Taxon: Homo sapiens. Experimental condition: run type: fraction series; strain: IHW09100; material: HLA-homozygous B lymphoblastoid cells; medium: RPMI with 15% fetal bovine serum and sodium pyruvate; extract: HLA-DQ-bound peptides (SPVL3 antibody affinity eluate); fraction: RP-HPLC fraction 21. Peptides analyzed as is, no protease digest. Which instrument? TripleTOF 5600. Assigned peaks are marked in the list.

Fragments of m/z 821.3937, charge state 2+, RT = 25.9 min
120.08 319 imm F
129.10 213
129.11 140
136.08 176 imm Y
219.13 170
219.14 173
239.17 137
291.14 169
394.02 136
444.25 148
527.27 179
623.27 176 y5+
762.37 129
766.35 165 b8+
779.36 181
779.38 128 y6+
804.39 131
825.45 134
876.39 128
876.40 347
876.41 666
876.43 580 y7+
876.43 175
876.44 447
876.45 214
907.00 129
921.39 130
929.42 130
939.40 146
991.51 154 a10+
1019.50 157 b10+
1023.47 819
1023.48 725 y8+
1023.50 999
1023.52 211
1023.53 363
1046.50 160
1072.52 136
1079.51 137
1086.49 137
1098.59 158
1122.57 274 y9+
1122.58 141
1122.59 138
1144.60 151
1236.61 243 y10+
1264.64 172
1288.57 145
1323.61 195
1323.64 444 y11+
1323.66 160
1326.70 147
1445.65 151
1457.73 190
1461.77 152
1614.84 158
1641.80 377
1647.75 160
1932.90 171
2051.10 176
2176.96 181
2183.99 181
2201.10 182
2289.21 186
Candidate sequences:
#1 GGGFSNVFPRPSYQE	secure, 99%
PTMs: none
Formula: C74H104N20O23
Calculated mass: 1640.7583 Da
Intensity explained: 24%
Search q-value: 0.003
From protein: Tripeptidyl-peptidase 1 (TPP1, O14773)